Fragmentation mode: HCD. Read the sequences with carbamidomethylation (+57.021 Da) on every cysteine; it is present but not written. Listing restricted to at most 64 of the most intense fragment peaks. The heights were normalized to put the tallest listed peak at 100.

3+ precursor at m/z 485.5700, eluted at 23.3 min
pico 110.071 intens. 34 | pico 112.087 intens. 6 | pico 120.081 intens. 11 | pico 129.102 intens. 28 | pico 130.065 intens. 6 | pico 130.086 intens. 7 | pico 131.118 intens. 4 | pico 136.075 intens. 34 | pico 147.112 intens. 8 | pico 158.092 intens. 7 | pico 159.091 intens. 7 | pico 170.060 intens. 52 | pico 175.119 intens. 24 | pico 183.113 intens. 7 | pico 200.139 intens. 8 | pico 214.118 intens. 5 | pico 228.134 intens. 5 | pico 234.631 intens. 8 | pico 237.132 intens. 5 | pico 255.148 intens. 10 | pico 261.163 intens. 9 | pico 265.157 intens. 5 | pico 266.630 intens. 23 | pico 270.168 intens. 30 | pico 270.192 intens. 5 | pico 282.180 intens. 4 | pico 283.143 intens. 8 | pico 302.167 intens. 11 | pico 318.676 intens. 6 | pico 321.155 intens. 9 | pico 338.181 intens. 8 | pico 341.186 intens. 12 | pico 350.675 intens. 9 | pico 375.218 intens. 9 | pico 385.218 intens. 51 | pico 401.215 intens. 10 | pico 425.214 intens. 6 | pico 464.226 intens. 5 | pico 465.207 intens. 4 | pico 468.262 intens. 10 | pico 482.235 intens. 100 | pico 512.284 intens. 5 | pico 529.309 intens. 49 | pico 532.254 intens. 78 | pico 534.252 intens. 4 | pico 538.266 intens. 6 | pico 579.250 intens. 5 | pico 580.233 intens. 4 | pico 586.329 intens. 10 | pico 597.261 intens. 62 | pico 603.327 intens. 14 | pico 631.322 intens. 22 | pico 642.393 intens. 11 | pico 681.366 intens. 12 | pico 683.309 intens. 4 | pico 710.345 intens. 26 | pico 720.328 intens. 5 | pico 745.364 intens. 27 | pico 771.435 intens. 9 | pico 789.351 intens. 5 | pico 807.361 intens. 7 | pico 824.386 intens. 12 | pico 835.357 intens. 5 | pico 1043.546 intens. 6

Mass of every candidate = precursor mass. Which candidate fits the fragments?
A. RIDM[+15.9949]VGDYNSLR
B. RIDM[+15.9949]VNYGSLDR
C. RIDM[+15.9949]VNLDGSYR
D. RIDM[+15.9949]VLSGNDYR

C, RIDM[+15.9949]VNLDGSYR.

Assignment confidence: strong
Assigned peaks:
175.119	y1
338.181	y2
425.214	y3
482.235	y4
597.261	y5
710.345	y6
824.386	y7
270.192	b2
385.218	b3
532.254	b4
266.630	b4^2
631.322	b5
745.364	b6
158.092	y1-17
321.155	y2-17
464.226	y4-18
465.207	y4-17
579.250	y5-18
580.233	y5-17
807.361	y7-17
681.366	b6-64
603.327	a5
200.139	int(NL-28)
214.118	int(VN)
228.134	int(NL)
112.087	immonium R-17
136.075	immonium Y